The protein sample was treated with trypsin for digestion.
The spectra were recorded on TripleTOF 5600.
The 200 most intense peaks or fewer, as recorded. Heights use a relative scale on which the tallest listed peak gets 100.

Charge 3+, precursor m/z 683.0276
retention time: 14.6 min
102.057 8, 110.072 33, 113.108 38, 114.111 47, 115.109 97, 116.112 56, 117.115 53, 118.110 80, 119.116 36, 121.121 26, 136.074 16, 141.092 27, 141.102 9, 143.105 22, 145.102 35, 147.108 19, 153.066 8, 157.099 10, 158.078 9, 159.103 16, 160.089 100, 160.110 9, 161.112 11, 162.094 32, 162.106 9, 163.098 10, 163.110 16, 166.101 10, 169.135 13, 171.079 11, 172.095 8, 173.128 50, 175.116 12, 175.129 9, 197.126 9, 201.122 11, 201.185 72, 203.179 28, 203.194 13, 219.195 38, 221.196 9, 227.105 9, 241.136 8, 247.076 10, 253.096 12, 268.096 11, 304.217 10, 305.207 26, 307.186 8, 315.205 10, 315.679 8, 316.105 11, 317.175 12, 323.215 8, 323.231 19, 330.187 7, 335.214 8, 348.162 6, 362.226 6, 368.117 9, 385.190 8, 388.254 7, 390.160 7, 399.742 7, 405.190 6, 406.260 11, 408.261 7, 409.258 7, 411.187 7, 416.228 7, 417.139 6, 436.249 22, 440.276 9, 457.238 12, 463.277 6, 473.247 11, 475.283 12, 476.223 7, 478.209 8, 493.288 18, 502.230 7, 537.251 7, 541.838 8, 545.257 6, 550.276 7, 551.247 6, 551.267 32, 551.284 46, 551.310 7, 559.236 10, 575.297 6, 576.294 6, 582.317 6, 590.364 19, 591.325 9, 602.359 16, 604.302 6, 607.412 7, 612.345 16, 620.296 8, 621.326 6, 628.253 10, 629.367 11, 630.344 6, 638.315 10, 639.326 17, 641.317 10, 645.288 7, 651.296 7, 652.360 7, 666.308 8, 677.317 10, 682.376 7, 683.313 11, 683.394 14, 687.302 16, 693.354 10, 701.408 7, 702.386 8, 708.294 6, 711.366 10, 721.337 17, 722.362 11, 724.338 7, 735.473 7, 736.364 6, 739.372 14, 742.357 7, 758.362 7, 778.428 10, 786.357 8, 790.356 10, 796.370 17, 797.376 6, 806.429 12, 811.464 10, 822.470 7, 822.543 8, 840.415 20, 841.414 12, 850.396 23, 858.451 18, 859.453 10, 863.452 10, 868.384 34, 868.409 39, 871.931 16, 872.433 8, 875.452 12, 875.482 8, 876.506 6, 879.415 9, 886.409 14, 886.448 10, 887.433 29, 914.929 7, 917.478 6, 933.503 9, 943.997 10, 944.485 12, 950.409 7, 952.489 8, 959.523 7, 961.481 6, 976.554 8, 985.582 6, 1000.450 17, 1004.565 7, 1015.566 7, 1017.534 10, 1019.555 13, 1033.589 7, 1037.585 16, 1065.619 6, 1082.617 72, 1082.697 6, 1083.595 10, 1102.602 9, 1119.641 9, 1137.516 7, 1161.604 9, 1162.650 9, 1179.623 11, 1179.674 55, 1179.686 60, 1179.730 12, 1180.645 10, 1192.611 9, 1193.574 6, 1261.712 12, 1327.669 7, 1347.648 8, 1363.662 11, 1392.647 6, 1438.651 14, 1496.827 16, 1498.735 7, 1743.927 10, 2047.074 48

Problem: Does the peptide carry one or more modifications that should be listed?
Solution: Yes, the peptide bears an iTRAQ 8-plex tag on the N-terminus and an iTRAQ 8-plex tag on K11.

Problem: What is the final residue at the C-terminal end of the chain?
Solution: That is arginine (R).

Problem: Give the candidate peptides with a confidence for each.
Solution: (itraq8)-MDSTEPPYSQK(itraq8)R
Probability correct: 0.99
Lower-ranked matches: none close

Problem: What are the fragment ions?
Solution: 102.057 [imm E]; 113.108 [reporter ion]; 114.111 [reporter ion]; 115.109 [reporter ion]; 116.112 [reporter ion]; 117.115 [reporter ion]; 118.110 [reporter ion]; 119.116 [reporter ion]; 121.121 [reporter ion]; 136.074 [imm Y]; 175.116 [y1+]; 304.217 [y2++]; 408.261 [a1+]; 436.249 [b1+]; 493.288 [y5++]; 551.284 [b2+]; 607.412 [y2+]; 620.296 [b3-H2O+]; 638.315 [b3+]; 711.366 [a4+]; 721.337 [b4-H2O+]; 735.473 [y3+]; 739.372 [b4+]; 806.429 [y11++]; 811.464 [int. YSQK(itraq8)]; 840.415 [a5+]; 841.414 [a5+ isotope]; 850.396 [b5-H2O+]; 868.409 [b5+]; 985.582 [y5+]; 1065.619 [y6-NH3+]; 1082.617 [y6+]; 1162.650 [y7-NH3+]; 1179.674 [y7+]; 1496.827 [y10+]; 2047.074 [p+]

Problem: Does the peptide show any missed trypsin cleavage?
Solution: Total missed: 1 (after K11).

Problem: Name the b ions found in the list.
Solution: b1, b2, b3, b4 and b5.

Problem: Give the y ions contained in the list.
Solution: y1, y2, y3, y5, y6, y7, y10 and y11.

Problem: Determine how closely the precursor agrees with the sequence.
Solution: m/z calculated: 683.0295. Resulting error: -2.7 ppm.